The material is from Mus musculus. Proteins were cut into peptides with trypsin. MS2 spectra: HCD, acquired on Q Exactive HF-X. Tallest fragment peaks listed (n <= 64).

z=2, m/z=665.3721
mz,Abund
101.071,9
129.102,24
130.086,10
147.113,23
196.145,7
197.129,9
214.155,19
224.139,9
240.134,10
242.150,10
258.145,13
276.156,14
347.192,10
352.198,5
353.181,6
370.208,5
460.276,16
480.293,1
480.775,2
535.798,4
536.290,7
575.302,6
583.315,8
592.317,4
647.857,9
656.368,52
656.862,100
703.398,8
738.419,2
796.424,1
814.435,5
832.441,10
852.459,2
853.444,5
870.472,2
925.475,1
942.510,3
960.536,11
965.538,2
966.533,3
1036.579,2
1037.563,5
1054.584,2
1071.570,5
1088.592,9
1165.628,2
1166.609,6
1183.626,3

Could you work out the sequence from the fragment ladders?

A precursor at m/z 665.3721 with charge 2+ means a neutral mass of 1328.730 Da.

y ions read from the C-terminal end; the starting point is water plus a proton (19.018):
y1 147.113: +128.095 = K
y2 276.156: +129.043 = E
y3 347.192: +71.036 = A
y4 460.276: +113.084 = L/I
y5 575.302: +115.026 = D
y6 703.398: +128.096 = K
y7 832.441: +129.043 = E
y8 960.536: +128.095 = K
y9 1088.592: +128.056 = Q
Mass difference, last y ion to MH+: 241.14 = a gap that may be L/I + Q (this step gives no order)

b series, N-terminal end first, starting from the mass of a proton (1.007):
b2 242.150: +241.143 = a gap that may be L/I + Q (this step gives no order)
b3 370.208: +128.058 = Q
b 870.472: +500.264 = a gap, not read here
b 1054.584: +184.112 = a gap that may be A + L/I (this step gives no order)
b 1183.626: +129.042 = E
(MH+ - H2O) less the final b ion: 128.10 = K

These steps get as far as [241.143 Da]QKEKDLAEK, leaving the gaps open. L is written for L/I.

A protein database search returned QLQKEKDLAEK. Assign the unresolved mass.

QL accounts for the 241.143 gap (calc. 241.143).
Peptide mass: 1328.730 Da (calculated).

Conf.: 99%
Explained peaks: 101.071 -> a1, 129.102 -> y1-18, 130.086 -> y1-17, 147.113 -> y1, 214.155 -> a2, 224.139 -> b2-18, 242.150 -> b2, 258.145 -> y2-18, 276.156 -> y2, 347.192 -> y3, 353.181 -> b3-17, 370.208 -> b3, 460.276 -> y4, 480.293 -> b4-18, 480.775 -> y8(2+), 535.798 -> y9-18(2+), 536.290 -> y9-17(2+), 575.302 -> y5, 583.315 -> b10-18(2+), 592.317 -> b10(2+), 656.368 -> prec-18(2+), 656.862 -> prec-17(2+), 703.398 -> y6, 738.419 -> b6-17, 814.435 -> y7-18, 832.441 -> y7, 852.459 -> b7-18, 853.444 -> b7-17, 870.472 -> b7, 960.536 -> y8, 965.538 -> b8-18, 966.533 -> b8-17, 1036.579 -> b9-18, 1037.563 -> b9-17, 1054.584 -> b9, 1071.570 -> y9-17, 1088.592 -> y9, 1165.628 -> b10-18, 1166.609 -> b10-17, 1183.626 -> b10